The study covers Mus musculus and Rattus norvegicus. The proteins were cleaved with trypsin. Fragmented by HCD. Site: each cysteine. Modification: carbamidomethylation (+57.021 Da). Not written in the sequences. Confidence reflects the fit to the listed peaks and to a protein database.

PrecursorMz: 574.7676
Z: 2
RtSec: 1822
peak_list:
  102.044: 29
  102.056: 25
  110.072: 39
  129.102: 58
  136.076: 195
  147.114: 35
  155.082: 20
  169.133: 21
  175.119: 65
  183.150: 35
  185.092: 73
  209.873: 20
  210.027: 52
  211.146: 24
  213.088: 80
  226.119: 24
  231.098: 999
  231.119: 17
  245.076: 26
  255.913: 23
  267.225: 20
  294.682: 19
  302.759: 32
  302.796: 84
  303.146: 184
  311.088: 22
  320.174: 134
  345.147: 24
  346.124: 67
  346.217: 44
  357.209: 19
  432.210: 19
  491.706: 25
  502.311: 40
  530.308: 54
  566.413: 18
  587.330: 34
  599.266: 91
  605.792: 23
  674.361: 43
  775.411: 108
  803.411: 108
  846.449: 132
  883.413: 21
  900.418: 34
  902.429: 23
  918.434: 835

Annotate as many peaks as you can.
231.098 (y(2)+), 346.124 (y(3)+), 320.174 (b(2)+), 530.308 (b(4)+), 587.330 (b(5)+), 674.361 (b(6)+), 803.411 (b(7)+), 918.434 (b(8)+), 213.088 (y(2)-H2O+), 303.146 (b(2)-NH3+), 900.418 (b(8)-H2O+), 502.311 (a(4)+), 775.411 (a(7)+), 183.150 (internal PL-CO), 211.146 (internal PL), 245.076 (internal ED), 599.266 (internal PLGSED), 102.056 (imm E), 136.076 (imm Y)

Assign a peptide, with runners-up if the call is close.
- YRPLGSEDPD - 99%

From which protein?
Receptor-type tyrosine-protein phosphatase S (Ptprs, B0V2N1, Mus musculus), residues 645 to 654; number of other genes with the same peptide: 2.

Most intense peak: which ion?
The ion y(2)+ accounts for m/z 231.098: the last 2 residues (PD), charge 1+.